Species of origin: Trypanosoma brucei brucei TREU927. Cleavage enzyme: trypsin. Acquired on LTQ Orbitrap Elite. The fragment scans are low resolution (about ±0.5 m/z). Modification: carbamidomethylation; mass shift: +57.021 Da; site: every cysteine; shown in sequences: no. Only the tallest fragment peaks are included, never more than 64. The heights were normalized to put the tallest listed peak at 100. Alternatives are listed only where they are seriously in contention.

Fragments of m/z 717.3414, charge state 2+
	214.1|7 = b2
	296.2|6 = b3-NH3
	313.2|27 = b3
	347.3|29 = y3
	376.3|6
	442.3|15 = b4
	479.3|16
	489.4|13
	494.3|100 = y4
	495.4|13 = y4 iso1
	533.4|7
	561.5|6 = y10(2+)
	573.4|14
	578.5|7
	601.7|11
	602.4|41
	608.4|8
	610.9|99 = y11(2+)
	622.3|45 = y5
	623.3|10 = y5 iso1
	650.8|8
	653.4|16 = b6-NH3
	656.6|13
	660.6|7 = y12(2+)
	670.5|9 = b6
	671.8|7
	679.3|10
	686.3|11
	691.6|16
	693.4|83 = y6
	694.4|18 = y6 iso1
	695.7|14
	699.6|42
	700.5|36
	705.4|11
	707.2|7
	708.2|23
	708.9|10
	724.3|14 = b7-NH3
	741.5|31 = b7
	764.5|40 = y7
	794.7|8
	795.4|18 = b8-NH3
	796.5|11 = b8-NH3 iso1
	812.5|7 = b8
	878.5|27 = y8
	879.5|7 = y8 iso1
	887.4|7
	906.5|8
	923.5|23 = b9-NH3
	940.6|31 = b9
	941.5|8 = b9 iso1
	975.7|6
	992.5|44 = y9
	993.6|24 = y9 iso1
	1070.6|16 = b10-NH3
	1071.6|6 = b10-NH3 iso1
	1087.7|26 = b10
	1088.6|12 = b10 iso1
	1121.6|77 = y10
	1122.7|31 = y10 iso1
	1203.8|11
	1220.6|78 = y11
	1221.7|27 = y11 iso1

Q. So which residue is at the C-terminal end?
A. Arginine [R].

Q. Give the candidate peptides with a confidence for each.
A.
#1 NVVENNAAQFGDR: very high, 99%

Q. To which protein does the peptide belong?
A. Uncharacterized protein (Tb05.45E22.350, Q57Z41), residues 33 to 45.

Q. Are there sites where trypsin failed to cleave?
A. No, none.

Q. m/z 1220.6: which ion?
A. The peak at m/z 1220.6 is the ion y11, which here means the last 11 residues (VENNAAQFGDR), charge 1+.

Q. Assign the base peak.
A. m/z 494.3 is identified as y4, representing the last 4 residues (FGDR), charge 1+.